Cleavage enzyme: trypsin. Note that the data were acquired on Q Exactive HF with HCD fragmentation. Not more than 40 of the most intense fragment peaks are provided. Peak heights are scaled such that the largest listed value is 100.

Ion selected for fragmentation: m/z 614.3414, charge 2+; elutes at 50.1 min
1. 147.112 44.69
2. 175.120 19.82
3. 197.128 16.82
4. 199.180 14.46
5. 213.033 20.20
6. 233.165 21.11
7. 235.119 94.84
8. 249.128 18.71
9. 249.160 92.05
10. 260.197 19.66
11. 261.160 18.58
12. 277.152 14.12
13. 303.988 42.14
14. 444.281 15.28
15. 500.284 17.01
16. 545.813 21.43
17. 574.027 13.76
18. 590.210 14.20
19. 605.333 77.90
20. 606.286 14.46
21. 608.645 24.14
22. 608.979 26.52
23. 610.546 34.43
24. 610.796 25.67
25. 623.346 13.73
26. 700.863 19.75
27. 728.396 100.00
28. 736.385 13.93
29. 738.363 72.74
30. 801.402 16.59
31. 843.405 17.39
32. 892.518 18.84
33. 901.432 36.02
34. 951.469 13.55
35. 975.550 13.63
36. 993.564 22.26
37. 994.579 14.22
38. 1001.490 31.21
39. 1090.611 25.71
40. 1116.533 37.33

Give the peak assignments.
147.112 -> y1; 235.119 -> b2; 260.197 -> y2; 444.281 -> y4; 545.813 -> y10++; 605.333 -> parent-H2O++; 892.518 -> y8; 975.550 -> y9-H2O; 993.564 -> y9; 1090.611 -> y10

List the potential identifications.
HPTFITSPSLK (confidence 99%)

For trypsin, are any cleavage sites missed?
Count: 0.

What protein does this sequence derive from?
Interferon-induced protein 44-like (IFI44L, E1BF69), residues 305 to 315.

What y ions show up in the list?
y1, y2, y4, y8, y9 and y10.

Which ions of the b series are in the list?
b2.